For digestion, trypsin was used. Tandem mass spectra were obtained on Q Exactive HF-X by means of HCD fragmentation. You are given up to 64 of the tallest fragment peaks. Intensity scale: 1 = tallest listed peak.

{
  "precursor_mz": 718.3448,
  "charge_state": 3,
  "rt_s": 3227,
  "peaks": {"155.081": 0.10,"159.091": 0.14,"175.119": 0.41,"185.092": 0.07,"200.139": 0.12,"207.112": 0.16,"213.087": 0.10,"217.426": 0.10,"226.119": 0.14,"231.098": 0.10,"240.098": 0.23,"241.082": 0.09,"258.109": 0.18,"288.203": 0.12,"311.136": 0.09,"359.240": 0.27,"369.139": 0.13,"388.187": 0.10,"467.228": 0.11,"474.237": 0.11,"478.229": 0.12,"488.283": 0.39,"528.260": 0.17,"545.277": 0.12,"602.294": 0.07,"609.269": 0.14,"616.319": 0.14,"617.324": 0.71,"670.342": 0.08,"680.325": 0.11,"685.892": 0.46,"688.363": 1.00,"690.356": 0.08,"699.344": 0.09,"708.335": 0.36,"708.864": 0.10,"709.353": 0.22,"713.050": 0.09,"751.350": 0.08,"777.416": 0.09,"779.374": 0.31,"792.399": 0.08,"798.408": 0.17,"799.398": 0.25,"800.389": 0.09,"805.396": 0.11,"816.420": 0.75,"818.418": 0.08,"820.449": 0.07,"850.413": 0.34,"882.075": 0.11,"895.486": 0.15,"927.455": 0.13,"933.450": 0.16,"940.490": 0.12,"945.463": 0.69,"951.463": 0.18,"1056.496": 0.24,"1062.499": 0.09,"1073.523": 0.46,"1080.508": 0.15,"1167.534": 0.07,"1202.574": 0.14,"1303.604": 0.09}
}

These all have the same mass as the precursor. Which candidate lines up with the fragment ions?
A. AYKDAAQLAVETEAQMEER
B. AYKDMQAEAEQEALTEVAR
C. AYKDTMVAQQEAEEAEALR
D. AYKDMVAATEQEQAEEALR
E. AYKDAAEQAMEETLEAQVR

D.

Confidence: very strong
Fragment annotation:
- y1, 175.119
- y2, 288.203
- y3, 359.240
- y4, 488.283
- y5, 617.324
- y6, 688.363
- y7, 816.420
- y8, 945.463
- y9, 1073.523
- y10, 1202.574
- y11, 1303.604
- b4, 478.229
- b5, 609.269
- b6, 708.335
- b7, 779.374
- b8, 850.413
- b9, 951.463
- b10, 1080.508
- y7-H2O, 798.408
- y7-NH3, 799.398
- y8-H2O, 927.455
- y9-NH3, 1056.496
- y9-H2O 2+, 528.260
- b9-H2O, 933.450
- b9-H2O 2+, 467.228
- b10-H2O, 1062.499
- a2, 207.112
- internal-TE-H2O, 213.087
- internal-TE, 231.098
- internal-EQ-H2O, 240.098
- internal-EQ, 258.109
- internal-KDMV, 474.237